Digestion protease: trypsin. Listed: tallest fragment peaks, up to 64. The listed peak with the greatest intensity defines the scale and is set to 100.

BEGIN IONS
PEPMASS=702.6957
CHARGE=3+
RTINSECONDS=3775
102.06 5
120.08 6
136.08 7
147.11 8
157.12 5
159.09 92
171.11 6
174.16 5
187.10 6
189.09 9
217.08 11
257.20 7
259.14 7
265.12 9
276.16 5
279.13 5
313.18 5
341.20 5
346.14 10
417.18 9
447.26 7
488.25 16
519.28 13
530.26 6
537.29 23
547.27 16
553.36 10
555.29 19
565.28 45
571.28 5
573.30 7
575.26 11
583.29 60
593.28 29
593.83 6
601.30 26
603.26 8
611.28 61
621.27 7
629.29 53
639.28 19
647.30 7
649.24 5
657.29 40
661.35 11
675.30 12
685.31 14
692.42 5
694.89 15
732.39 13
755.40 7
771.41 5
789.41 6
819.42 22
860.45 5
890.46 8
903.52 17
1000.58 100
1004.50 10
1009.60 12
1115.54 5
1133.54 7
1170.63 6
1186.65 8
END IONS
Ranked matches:
1) EYAALQLALENASADVSNVK: 0.99
Modifications: none
Molecular formula: C91H148N24O33
Matched intensity: 15%
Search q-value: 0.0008
Observed mass: 2105.065 Da
Residues the ladder does not order: E1-L7, D15-V16, S17-V19
Interpreted peaks: 819.42 -> y(8) | 732.39 -> y(7) | 661.35 -> y(6) | 1004.50 -> y(10) | 346.14 -> b(3)-H2O | 265.12 -> a(2) | 417.18 -> b(4)-H2O | 147.11 -> y(1) | 890.46 -> y(9) | 136.08 -> immonium Y | 1133.54 -> y(11) | 447.26 -> y(4) | 530.26 -> b(5)-H2O | 789.41 -> b(7) | 102.06 -> a(1) | 771.41 -> b(7)-H2O | 860.45 -> b(8) | 1115.54 -> y(11)-H2O